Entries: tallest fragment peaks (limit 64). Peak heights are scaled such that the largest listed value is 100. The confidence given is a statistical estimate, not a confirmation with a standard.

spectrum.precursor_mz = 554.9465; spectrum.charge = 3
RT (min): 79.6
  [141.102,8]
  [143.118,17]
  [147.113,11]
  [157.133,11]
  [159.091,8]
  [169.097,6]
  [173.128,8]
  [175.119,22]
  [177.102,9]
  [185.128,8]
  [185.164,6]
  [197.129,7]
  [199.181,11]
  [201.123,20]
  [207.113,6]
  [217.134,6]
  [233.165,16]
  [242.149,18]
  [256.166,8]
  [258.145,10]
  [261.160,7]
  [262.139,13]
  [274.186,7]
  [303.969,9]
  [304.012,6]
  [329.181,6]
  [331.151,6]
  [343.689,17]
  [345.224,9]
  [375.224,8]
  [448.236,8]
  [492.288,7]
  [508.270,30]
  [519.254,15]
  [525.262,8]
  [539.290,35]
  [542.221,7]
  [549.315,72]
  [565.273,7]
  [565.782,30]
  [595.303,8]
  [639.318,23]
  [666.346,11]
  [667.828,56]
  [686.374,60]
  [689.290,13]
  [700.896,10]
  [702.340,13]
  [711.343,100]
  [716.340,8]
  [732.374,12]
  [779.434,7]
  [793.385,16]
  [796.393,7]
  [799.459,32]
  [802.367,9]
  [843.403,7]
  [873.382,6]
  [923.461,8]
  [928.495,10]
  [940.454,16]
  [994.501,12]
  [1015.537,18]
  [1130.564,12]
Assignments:
- 175.12: y1
- 274.19: y2
- 345.22: y3
- 492.29: y4
- 549.32: y5
- 686.37: y6
- 343.69: y6(2+)
- 799.46: y7
- 928.50: y8
- 1015.54: y9
- 508.27: y9(2+)
- 1130.56: y10
- 565.78: y10(2+)
- 639.32: y11(2+)
- 667.83: y12(2+)
- 711.34: y13(2+)
- 796.39: y15(2+)
- 242.15: b3
- 329.18: b4
- 702.34: y13-18(2+)
- 173.13: internal LS-28
- 201.12: internal LS
- 258.15: internal GLS
Proposed peptide: AGLSGFDSELHGFAVR
Conf.: 99%
Lower-ranked matches: nothing close
Mods: none; Calculated mass: 1661.8162 Da; Matched intensity: 59%; Cleavages seen: 14 of 15; Observed mass: 1661.818 Da; Residues the ladder does not order: G2-L3

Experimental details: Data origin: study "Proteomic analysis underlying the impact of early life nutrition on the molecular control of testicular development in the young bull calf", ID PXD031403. organism=Bos taurus. Proteolytic enzyme: trypsin. Fragment spectra were generated by HCD and measured on Q Exactive.